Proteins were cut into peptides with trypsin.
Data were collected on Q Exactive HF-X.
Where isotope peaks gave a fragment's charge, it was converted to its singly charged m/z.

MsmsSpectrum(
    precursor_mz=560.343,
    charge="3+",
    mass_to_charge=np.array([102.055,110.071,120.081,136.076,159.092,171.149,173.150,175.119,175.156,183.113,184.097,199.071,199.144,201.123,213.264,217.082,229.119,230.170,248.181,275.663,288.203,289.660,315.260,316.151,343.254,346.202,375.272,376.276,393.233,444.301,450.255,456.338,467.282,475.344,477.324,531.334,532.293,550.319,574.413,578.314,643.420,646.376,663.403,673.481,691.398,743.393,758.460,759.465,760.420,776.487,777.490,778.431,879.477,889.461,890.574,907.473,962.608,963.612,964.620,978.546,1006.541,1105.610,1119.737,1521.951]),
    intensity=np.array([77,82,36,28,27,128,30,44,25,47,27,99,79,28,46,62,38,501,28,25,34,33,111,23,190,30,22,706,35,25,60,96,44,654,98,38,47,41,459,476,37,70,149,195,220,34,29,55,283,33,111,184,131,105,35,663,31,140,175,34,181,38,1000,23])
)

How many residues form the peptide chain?
Its length is 11 residues.

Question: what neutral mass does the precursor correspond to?
1678.007 Da, calculated as (m/z − 1.00728) × 3.

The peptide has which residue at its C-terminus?
K, that is, lysine.

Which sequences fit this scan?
{"(tmt)-YGQISEVVVVK(tmt)": "99%"}

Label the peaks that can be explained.
y1: 376.276
y2: 475.344
y3: 574.413
y4: 673.481
b1: 393.233
b2: 450.255
b3: 578.314
b4: 691.398
b5: 778.431
b6: 907.473
b7: 1006.541
b8: 1105.610
b5-H2O: 760.420
b6-H2O: 889.461
a3: 550.319
a4: 663.403
a6: 879.477
a7: 978.546
int. VV-CO: 171.149
int. IS-H2O: 183.113
int. SE-H2O: 199.071
int. VV: 199.144
int. IS: 201.123
int. SE: 217.082
int. EV: 229.119
int. SEV: 316.151
immonium E: 102.055
immonium Y: 136.076
tag ion: 230.170